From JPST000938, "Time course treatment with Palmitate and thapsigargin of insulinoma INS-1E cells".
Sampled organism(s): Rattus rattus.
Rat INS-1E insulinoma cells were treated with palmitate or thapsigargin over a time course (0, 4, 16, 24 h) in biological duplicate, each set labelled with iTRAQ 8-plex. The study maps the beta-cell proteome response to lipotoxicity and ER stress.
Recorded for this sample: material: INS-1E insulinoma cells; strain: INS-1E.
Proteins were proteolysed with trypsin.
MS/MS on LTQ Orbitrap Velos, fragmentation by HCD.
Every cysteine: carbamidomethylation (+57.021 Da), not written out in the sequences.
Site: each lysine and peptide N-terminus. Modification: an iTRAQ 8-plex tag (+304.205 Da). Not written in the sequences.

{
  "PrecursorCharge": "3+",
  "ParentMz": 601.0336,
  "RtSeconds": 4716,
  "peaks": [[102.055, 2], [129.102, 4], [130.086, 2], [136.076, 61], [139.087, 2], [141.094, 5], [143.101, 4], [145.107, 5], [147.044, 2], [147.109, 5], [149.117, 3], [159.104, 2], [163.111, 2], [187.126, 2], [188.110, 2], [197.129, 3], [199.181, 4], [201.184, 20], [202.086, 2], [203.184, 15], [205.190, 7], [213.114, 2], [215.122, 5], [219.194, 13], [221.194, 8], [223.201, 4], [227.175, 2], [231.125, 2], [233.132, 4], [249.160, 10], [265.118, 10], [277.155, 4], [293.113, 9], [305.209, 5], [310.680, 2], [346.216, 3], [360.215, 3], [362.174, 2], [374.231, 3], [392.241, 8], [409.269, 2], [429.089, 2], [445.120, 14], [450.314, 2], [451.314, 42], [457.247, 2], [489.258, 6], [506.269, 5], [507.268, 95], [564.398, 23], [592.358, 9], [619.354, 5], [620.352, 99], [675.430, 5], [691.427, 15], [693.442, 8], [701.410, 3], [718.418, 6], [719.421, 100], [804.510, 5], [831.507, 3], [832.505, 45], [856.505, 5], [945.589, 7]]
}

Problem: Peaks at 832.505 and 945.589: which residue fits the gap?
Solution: The spacing comes out at 113.084. That corresponds to leucine or isoleucine (L/I), residue mass 113.084.

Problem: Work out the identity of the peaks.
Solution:
y1	451.314
y2	564.398
y3	693.442
y4	856.505
b1	392.241
b2	507.268
b3	620.352
b4	719.421
b5	832.505
b6	945.589
y3-H2O	675.430
b2-H2O	489.258
b4-H2O	701.410
a3	592.358
a4	691.427
a5	804.510
int(LL-CO)	199.181
int(LL)	227.175
int(LY-CO)	249.160
int(YE-CO)	265.118
int(LY)	277.155
int(YE)	293.113
immonium E	102.055
immonium Y	136.076
tag ion	305.209

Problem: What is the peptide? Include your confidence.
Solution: SDLVLLYELK (99%)

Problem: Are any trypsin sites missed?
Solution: None were missed.

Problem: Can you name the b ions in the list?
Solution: b1, b2, b3, b4, b5 and b6.

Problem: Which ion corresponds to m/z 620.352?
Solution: m/z 620.352 is identified as b3, representing the first 3 residues (SDL), charge 1+.

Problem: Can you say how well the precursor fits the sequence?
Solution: Calculated m/z 601.0359 implies an error of -3.8 ppm.